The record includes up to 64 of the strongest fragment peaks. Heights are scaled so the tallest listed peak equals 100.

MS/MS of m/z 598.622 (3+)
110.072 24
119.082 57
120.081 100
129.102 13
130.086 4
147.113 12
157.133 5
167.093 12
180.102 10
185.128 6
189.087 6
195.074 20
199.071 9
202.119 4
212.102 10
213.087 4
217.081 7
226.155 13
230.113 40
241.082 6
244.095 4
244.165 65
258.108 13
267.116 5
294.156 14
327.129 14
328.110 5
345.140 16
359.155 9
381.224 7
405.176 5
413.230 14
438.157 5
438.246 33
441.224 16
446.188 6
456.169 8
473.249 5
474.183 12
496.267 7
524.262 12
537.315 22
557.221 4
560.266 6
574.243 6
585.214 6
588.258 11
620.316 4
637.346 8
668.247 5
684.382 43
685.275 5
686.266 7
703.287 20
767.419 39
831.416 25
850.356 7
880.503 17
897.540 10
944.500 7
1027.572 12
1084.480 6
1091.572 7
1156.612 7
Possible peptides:
  TQDTQEFLM[Oxidation]FVGHPK: 0.99
Mods: oxidation on M9; Monoisotopic mass: 1792.8454 Da; Explained intensity: 75%; Precursor neutral mass: 1792.844 Da
Matched peaks:
| m/z | ion |
|---|---|
| 110.072 | imm. H |
| 120.081 | imm. F |
| 129.102 | y_1-18 |
| 130.086 | y_1-17 |
| 147.113 | y_1 |
| 189.087 | internal DT-28 |
| 199.071 | internal DT-18 |
| 202.119 | a_2 |
| 212.102 | b_2-18 |
| 213.087 | b_2-17 |
| 217.081 | internal DT |
| 226.155 | y_2-18 |
| 230.113 | b_2 |
| 244.095 | internal QD |
| 244.165 | y_2 |
| 258.108 | internal QE |
| 294.156 | internal VGH |
| 327.129 | b_3-18 |
| 328.110 | b_3-17 |
| 345.140 | b_3 |
| 359.155 | internal TQE |
| 381.224 | y_3 |
| 405.176 | internal QEF |
| 438.246 | y_4 |
| 441.224 | internal FVGH |
| 446.188 | b_4 |
| 474.183 | internal DTQE |
| 537.315 | y_5 |
| 557.221 | b_5-17 |
| 574.243 | b_5 |
| 684.382 | y_6 |
| 685.275 | b_6-18 |
| 686.266 | b_6-17 |
| 703.287 | b_6 |
| 767.419 | y_7-64 |
| 831.416 | y_7 |
| 850.356 | b_7 |
| 880.503 | y_8-64 |
| 944.500 | y_8 |
| 1027.572 | y_9-64 |
| 1091.572 | y_9 |
| 1156.612 | y_10-64 |

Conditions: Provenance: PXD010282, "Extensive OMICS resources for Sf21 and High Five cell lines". The study's record names Spodoptera frugiperda and Trichoplusia ni. Conditions of this sample: strain: Sf21; material: cells; extract: tryptic peptides, high pH reversed-phase prefractionated; method: MaxQuant Andromeda peak list, HCD FTMS. Digestion was done with trypsin. Fragments with a clear isotope pattern were recalculated as singly charged ions.